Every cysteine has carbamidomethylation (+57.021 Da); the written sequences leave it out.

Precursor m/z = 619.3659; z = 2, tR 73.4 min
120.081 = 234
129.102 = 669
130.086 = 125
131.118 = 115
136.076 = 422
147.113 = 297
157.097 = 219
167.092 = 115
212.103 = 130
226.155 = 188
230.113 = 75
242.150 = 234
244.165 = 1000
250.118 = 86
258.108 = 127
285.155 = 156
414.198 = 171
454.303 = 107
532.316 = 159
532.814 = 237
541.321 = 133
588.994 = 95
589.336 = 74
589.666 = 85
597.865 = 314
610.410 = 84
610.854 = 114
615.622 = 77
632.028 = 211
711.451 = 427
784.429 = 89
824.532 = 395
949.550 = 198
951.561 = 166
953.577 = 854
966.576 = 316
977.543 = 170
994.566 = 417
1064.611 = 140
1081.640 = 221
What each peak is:
- 147.11: y1 +K
- 244.17: y2 +P
- 454.30: y4 +PI
- 711.45: y6 +TR
- 824.53: y7 +I
- 953.58: y8 +E
- 1081.64: y9 +Q
- 541.32: y9²⁺
- 157.10: b1 +[+43.0058]-L
- 285.16: b2 +Q
- 414.20: b3 +E
- 784.43: b6 +ITR
- 994.57: b8 +PI
- 130.09: y1-NH3
- 226.16: y2-H2O
- 1064.61: y9-NH3
- 532.32: y9-H2O²⁺
- 977.54: b8-NH3
- 129.10: a1
- 966.58: a8
- 610.85: precursor-NH3²⁺
- 230.11: internal-QE-CO
- 258.11: internal-QE
Peptide: [+43.0058]-LQEITRPIPK
Assignment confidence: 90%
Calculated monoisotopic mass: 1236.7190 Da
Precursor mass error: -1.4 ppm
Intensity explained: 70%
Cleavages seen: 7 of 9
Stretches of unproven order: T5-R6, P7-I8

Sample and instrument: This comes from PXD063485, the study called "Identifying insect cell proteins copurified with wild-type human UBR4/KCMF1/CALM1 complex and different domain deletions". Source organism: Trichoplusia ni. Experimental condition: strain: High Five cells; material: purified recombinant human UBR4/KCMF1/CALM1 complex with copurified insect proteins; extract: HisTrap affinity and size-exclusion purification. Digestion: trypsin. Instrument and fragmentation method: Orbitrap Exploris 480, HCD.